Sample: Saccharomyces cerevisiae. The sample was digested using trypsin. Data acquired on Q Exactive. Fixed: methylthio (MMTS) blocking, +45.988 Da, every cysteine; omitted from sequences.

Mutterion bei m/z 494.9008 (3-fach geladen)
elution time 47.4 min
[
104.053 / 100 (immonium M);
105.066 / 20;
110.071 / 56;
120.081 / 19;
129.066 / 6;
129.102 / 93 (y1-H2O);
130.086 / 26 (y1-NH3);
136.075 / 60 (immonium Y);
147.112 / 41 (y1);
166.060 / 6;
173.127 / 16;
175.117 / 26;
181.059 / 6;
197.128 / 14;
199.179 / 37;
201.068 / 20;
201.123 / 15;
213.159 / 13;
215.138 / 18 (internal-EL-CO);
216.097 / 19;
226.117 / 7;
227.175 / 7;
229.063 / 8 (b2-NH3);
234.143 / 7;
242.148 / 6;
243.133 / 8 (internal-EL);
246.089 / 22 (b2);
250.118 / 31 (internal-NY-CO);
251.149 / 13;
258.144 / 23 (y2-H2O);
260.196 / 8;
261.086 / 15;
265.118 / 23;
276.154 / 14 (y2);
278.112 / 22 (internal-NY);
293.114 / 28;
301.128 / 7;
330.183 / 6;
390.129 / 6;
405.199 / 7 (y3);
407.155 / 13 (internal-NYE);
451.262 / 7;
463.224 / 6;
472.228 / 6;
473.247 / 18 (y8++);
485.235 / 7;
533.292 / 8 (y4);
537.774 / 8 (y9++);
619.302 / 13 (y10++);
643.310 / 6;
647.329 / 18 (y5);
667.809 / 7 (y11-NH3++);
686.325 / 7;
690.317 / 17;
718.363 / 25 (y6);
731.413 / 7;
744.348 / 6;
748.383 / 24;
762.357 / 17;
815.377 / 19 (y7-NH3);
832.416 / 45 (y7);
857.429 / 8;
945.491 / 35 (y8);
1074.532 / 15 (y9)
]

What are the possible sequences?
MNYELNANKEEK 99%